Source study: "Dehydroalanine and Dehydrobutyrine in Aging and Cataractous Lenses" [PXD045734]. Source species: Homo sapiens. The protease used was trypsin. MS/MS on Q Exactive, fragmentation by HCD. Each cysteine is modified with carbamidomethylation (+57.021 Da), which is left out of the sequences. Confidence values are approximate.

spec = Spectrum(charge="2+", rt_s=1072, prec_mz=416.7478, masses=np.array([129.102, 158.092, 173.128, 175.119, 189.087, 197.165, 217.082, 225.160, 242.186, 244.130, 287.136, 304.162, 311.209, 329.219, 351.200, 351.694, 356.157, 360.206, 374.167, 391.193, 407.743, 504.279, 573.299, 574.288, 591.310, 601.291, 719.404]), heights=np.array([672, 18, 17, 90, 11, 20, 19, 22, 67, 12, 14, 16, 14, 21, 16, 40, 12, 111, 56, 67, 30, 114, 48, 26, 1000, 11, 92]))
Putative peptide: LKSISER (confidence 99%)
Modified residues: none; Formula: C35H65N11O12; Calculated mass: 831.4814 Da; Mass error: -0.4 ppm; Explained intensity: 72%; Backbone bonds with an ion: 6 of 6; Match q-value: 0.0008; From protein: Lens fiber major intrinsic protein (MIP, P30301); Organism: Homo sapiens; Neutral mass: 831.481 Da; Order not fixed by the main ion series: none
Fragment ions:
y(1)-NH3 158.092
y(1) 175.119
SE-CO internal 189.087
SE internal 217.082
b(2)-NH3 225.160
b(2) 242.186
y(4)-NH3++ 244.130
y(2)-NH3 287.136
y(2) 304.162
b(3)-H2O 311.209
b(3) 329.219
y(6)-H2O++ 351.200
y(6)-NH3++ 351.694
y(6)++ 360.206
y(3)-NH3 374.167
y(3) 391.193
precursor-H2O++ 407.743
y(4) 504.279
y(5)-H2O 573.299
y(5)-NH3 574.288
y(5) 591.310
y(6) 719.404